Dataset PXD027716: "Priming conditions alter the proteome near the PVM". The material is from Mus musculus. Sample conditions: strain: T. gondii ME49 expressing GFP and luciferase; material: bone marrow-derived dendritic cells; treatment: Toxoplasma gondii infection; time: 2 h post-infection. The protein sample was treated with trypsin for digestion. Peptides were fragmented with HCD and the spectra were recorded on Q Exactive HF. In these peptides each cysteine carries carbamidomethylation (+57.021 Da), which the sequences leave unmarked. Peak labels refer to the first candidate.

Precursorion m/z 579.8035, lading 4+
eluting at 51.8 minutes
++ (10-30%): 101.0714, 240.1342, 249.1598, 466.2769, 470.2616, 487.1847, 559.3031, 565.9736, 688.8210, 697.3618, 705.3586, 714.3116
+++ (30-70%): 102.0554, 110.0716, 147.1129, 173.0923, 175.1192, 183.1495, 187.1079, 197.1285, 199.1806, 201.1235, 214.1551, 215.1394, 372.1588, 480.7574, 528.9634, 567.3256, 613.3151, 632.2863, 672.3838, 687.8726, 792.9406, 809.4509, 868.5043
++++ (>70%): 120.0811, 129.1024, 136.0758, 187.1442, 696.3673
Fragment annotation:
  175.1192 y1
  466.2769 y3
  567.3256 y4
  696.3673 y5
  809.4509 y6
  687.8726 y11^2
  792.9406 y13^2
  528.9634 y13^3
  372.1588 b3-17
  487.1847 b4-17
  714.3116 b6-18
  632.2863 b11-18^2
  101.0714 a1
  214.1551 a2
  102.0554 imm(E)
  110.0716 imm(H)
  136.0758 imm(Y)
Best match: QLM(+15.99)DVEPIHSDILLETYKR
Est. probability: 90%
Modifications: oxidation on M3
Elemental formula: C102H166N26O33S
Share of listed intensity explained: 47%
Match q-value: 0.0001